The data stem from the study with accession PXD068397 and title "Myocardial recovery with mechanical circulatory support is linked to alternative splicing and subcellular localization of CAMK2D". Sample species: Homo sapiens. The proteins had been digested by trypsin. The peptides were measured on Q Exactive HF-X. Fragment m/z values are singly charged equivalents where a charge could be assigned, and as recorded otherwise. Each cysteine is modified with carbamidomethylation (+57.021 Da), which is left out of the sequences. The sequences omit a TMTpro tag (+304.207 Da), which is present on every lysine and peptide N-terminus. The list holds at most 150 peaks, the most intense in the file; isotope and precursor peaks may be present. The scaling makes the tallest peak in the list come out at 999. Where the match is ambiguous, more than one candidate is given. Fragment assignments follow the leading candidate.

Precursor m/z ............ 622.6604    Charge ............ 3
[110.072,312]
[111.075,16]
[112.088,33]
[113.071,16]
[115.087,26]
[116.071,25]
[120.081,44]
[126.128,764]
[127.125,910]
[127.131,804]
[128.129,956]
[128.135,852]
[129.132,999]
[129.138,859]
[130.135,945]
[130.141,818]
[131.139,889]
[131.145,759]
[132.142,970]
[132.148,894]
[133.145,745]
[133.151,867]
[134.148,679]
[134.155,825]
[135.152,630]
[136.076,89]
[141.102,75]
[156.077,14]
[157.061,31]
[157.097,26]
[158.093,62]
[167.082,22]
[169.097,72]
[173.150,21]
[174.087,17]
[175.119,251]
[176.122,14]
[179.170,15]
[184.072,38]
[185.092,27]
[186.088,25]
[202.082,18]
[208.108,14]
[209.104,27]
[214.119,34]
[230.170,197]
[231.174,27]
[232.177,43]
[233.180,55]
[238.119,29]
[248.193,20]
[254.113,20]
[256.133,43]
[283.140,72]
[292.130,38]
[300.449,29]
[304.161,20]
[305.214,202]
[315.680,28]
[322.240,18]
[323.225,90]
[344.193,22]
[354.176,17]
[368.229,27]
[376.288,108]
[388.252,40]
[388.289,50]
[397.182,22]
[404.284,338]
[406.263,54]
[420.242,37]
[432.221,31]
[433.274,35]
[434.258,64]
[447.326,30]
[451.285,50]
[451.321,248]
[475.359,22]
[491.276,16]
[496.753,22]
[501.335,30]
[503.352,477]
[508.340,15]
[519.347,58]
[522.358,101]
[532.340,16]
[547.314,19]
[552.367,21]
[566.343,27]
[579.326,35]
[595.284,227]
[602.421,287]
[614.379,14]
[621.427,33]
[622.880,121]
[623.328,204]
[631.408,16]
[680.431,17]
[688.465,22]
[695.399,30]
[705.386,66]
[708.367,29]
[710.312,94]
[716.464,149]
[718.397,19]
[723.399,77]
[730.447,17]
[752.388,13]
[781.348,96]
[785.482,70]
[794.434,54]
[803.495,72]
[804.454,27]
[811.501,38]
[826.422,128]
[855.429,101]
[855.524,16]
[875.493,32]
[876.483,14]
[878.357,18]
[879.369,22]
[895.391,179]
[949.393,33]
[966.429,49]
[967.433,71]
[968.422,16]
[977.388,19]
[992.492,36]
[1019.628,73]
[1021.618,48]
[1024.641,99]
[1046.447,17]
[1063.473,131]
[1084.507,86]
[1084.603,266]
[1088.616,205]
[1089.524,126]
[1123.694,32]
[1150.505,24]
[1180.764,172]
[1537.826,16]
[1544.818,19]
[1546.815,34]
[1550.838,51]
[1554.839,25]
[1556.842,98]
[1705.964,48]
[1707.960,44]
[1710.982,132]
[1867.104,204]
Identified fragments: y1 at 175.12 | y2 at 304.16 | y3 at 432.22 | y4 at 595.28 | y5 at 710.31 | y6 at 781.35 | y7 at 895.39 | y8 at 966.43 | y9 at 1063.47 | y10 at 1150.51 | b1 at 404.28 | b2 at 503.35 | b3 at 602.42 | b4 at 716.46 | b5 at 803.50 | y1-NH3 at 158.09 | y7-NH3 at 878.36 | y8-NH3 at 949.39 | y9-NH3 at 1046.45 | b5-H2O at 785.48 | b12-H2O at 1544.82 | a1 at 376.29 | a2 at 475.36 | a4 at 688.47 | internal PAN at 283.14 | internal PANA at 354.18 | imm R-NH3 at 112.09 | imm Y at 136.08 | tag ion at 305.21 | reporter ion at 126.13 | reporter ion at 127.13 | reporter ion at 127.13 | reporter ion at 128.13 | reporter ion at 128.14 | reporter ion at 129.13 | reporter ion at 129.14 | reporter ion at 130.14 | reporter ion at 130.14 | reporter ion at 131.14 | reporter ion at 131.15 | reporter ion at 132.14 | reporter ion at 132.15 | reporter ion at 133.15 | reporter ion at 133.15 | reporter ion at 134.15 | reporter ion at 134.16 | reporter ion at 135.15 | y1 isotope at 176.12
Ranked matches: {"VVVNSPANADYQER": "almost certain"}
Modified residues: only the fixed ones; Formula: C74[13C]7H129N21[15N]2O27; Error: -0.5 ppm; Bond coverage: 13 of 13; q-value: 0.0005; Organism: Homo sapiens; Neutral mass: 1864.959 Da; Order not shown by the fragments: none